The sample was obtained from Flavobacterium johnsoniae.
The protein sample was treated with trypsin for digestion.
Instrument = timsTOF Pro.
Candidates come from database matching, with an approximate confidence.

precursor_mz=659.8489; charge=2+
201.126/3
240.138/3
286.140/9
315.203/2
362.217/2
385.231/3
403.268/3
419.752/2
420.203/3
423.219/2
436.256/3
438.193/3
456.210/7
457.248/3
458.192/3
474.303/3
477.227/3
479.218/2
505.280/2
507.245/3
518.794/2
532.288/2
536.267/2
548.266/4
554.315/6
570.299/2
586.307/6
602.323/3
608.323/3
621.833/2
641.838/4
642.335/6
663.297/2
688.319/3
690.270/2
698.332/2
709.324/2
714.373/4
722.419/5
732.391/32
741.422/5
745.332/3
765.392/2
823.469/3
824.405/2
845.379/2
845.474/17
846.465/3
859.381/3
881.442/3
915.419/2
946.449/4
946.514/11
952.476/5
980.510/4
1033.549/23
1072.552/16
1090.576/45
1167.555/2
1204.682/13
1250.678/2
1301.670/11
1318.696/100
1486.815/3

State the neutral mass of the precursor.
Take the m/z, subtract 1.00728, multiply what remains by 2, and you get 1317.683 Da.

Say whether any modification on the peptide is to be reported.
Nope.

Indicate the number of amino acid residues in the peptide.
It has 12 residues.

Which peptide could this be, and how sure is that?
DLGSTIEEAQKK
Posterior probability: 99%

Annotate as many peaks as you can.
201.126 -> a2 | 286.140 -> b3 | 403.268 -> y3 | 456.210 -> b5-H2O | 474.303 -> y4 | 602.323 -> y11++ | 698.332 -> b7-H2O | 714.373 -> y6-H2O | 732.391 -> y6 | 845.379 -> b8 | 845.474 -> y7 | 946.514 -> y8 | 1033.549 -> y9 | 1072.552 -> y10-H2O | 1090.576 -> y10

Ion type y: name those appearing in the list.
y3, y4, y6, y7, y8, y9, y10 and y11.